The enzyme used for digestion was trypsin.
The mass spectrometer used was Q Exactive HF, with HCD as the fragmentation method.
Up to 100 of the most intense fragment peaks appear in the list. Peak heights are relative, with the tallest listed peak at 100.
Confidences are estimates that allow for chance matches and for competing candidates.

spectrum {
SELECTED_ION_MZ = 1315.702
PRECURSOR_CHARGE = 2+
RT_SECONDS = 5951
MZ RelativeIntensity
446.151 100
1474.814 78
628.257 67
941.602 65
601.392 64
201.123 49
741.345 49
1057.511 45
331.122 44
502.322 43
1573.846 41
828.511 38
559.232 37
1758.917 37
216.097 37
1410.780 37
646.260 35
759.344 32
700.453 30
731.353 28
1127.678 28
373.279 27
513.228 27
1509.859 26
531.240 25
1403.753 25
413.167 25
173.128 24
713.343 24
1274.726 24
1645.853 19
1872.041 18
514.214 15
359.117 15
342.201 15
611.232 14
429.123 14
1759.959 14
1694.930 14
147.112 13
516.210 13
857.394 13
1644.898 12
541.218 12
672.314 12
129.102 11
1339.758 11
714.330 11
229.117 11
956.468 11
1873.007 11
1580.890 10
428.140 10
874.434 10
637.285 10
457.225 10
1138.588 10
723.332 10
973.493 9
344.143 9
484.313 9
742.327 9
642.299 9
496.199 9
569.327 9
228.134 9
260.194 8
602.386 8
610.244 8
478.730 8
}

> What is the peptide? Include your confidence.
SISQDDILNAVAEM[Oxidation]SVLQVVELIK, probability 99%

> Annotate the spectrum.
446.151 → int. SQDD
1474.814 → y13
628.257 → b6-H2O
941.602 → y8
601.392 → y5
201.123 → b2
741.345 → b7-H2O
1057.511 → b10
331.122 → int. SQD
502.322 → y4
828.511 → y7
216.097 → int. SQ
646.260 → b6
759.344 → b7
700.453 → y6
731.353 → a7
1127.678 → y10
373.279 → y3
513.228 → b5-H2O
531.240 → b5
1403.753 → y12
173.128 → a2
1274.726 → y11
1872.041 → y17
514.214 → b5-NH3
359.117 → int. QDD
342.201 → int. DIL
147.112 → y1
1644.898 → y15
129.102 → y1-H2O
229.117 → int. DI
457.225 → int. DDIL
1138.588 → b11-H2O
344.143 → int. DDI
484.313 → y4-H2O
742.327 → b7-NH3
228.134 → int. LN
260.194 → y2

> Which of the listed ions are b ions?
b2, b5, b6, b7 and b10.